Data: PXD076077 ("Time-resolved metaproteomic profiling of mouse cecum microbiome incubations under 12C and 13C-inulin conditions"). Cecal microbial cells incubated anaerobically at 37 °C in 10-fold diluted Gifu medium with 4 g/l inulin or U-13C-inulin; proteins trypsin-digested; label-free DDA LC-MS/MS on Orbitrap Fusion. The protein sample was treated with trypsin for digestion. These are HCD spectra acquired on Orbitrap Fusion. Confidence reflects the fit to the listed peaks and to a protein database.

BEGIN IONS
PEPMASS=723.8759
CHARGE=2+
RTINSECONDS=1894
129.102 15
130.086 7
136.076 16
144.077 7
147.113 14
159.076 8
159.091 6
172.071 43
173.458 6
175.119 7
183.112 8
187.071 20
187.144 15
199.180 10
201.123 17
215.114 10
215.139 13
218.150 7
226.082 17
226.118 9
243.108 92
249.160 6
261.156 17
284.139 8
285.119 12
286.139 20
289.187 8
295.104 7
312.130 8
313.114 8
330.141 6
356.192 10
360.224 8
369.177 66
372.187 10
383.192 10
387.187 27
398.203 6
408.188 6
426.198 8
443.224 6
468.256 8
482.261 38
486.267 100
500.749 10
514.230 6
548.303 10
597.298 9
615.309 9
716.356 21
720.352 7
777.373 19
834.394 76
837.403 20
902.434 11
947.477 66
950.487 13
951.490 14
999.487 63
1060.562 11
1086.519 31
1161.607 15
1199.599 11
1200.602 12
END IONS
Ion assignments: 147.113 -> y1; 218.150 -> y2; 289.187 -> y3; 360.224 -> y4; 548.303 -> y6; 720.352 -> y8; 777.373 -> y9; 834.394 -> y10; 947.477 -> y11; 1060.562 -> y12; 1161.607 -> y13; 187.071 -> b2; 286.139 -> b3; 387.187 -> b4; 129.102 -> y1-H2O; 130.086 -> y1-NH3; 201.123 -> y2-NH3; 369.177 -> b4-H2O; 482.261 -> b5-H2O; 159.076 -> a2; 172.071 -> internal GGG
Call: DAVTIIGGGDSTAAAK, probability 99%
Mods: none | Chemical formula: C60H103N17O24 | Theoretical neutral mass: 1445.7362 Da | Matched intensity: 42% | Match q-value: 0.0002 | Neutral mass: 1445.737 Da | Order taken from the database: D1-A2, G9-D10, S11-T12